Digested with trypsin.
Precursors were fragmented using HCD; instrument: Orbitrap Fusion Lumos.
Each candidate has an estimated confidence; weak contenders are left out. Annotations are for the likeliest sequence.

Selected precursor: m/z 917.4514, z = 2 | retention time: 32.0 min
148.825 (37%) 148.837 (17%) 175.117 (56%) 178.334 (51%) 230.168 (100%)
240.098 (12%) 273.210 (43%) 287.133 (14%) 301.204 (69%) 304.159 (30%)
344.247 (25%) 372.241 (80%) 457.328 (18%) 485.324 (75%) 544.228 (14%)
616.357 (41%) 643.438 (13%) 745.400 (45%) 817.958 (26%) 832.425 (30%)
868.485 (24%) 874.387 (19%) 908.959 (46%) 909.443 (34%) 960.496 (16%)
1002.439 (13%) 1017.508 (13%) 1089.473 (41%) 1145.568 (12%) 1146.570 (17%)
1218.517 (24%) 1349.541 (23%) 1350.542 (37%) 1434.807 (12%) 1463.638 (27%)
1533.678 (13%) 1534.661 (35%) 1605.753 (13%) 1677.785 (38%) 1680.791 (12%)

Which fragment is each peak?
175.117 y1; 304.159 y2; 874.387 y7; 1002.439 y8; 1089.473 y9; 1218.517 y10; 1349.541 y11; 1533.678 y13; 301.204 b1; 372.241 b2; 485.324 b3; 616.357 b4; 745.400 b5; 832.425 b6; 960.496 b7; 1017.508 b8; 1145.568 b9; 287.133 y2-NH3; 544.228 y4-NH3; 273.210 a1; 344.247 a2; 457.328 a3; 230.168 tag ion; 1146.570 b9 isotope; 1350.542 y11 isotope

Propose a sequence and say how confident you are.
* [+229.1629]-AALMESQGQQQEER | very strong

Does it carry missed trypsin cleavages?
Zero.

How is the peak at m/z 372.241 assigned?
For m/z 372.241, the assignment is b2: the first 2 residues (AA), charge 1+.

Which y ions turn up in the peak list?
y1, y2, y7, y8, y9, y10, y11 and y13.

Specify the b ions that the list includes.
b1, b2, b3, b4, b5, b6, b7, b8 and b9.